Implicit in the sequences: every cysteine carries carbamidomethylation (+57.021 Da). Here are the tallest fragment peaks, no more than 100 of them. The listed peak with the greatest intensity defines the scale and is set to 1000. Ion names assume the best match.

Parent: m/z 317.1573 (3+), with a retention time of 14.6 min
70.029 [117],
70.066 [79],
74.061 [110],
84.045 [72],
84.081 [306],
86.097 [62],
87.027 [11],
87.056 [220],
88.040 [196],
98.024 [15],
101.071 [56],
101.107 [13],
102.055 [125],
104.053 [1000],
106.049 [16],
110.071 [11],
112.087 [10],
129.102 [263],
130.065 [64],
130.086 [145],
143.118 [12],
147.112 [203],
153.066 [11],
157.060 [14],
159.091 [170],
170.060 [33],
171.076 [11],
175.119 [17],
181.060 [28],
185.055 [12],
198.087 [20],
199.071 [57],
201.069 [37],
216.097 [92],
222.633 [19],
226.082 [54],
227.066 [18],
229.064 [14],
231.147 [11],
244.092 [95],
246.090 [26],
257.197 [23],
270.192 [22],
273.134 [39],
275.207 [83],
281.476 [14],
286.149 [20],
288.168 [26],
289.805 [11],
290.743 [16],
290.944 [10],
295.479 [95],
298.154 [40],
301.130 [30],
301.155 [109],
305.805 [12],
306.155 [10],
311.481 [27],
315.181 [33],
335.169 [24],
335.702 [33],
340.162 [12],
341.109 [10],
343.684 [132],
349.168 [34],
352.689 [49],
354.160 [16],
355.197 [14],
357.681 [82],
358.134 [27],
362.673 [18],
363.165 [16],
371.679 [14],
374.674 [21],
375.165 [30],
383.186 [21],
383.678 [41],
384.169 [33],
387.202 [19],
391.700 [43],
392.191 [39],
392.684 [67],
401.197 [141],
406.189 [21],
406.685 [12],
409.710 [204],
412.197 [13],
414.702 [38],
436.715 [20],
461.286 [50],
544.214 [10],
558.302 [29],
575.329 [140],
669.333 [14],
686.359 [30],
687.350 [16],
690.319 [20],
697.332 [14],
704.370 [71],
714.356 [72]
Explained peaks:
y1	147.112
y1++	74.061
y2	275.207
y3	461.286
y3++	231.147
y4	575.329
y4++	288.168
y5	704.370
y5++	352.689
y6++	409.710
b2	246.090
y1-H2O	129.102
y1-NH3	130.086
y2-H2O	257.197
y3-NH3++	222.633
y4-NH3	558.302
y5-H2O	686.359
y5-NH3	687.350
y5-H2O++	343.684
y6-NH3++	401.197
b2-NH3	229.064
precursor-NH3+++	311.481
int. NE-CO	216.097
int. NE-H2O	226.082
int. NE	244.092
int. NW-CO	273.134
int. NW	301.130
int. WK	315.181
int. NEN	358.134
int. NENW	544.214
imm. E-H2O	84.045
imm. K-NH3	84.081
imm. N	87.056
imm. K	101.107
imm. E	102.055
imm. M	104.053
imm. W	159.091
Plausible peptides:
* MNENWKK: confident, 99%
Modifications: none
Formula: C41H64N12O12S
Calculated monoisotopic mass: 948.4487 Da
Explained intensity: 66%
Order not fixed by the main ion series: none

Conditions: The material is from Homo sapiens. Sample details: strain: HEK293T; material: cells. The digesting enzyme was trypsin. Fragmentation type: HCD.